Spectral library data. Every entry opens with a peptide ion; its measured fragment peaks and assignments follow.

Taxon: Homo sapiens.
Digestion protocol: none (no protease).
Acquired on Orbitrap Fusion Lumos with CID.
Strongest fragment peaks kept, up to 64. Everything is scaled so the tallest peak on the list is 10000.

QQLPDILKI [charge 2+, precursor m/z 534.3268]
	151.084|2262
	178.256|2837
	178.266|888
	216.098|1268
	240.097|2015 <b2-NH3>
	242.187|403 <y2-H2O>
	260.196|3464 <y2>
	296.333|343
	325.187|1193
	349.725|585 <y6^2+>
	353.158|416
	353.180|3044 <b3-NH3>
	370.124|366
	372.186|740
	373.279|2551 <y3>
	398.865|346
	406.266|389 <y7^2+>
	415.619|344
	449.774|592
	451.708|464
	452.211|521
	460.266|537 <b8-NH3^2+>
	468.778|1525 <b8^2+>
	481.206|680
	481.241|643
	483.053|360
	485.271|1345
	486.364|1760 <y4>
	492.303|403
	493.689|500
	496.027|499
	499.215|1188
	499.255|1997
	501.767|385
	504.258|391
	507.223|1484
	511.184|340
	516.232|1947
	516.315|1439
	537.410|1069
	542.748|432
	549.905|662
	564.227|366
	564.277|3594 <b5-H2O>
	565.271|505
	567.352|1445 <internal PDILK>
	582.225|1621
	584.221|358
	601.392|380 <y5>
	624.347|410
	627.290|477
	677.364|2020 <b6-H2O>
	678.344|2932 <b6-NH3>
	681.080|382
	695.309|2568
	698.444|10000 <y6>
	790.445|9229 <b7-H2O>
	791.433|6064 <b7-NH3>
	811.529|2103 <y7>
	820.369|694
	851.398|5342
	919.528|1271 <b8-NH3>
	935.397|1234
	1001.540|372
Conf.: 0.99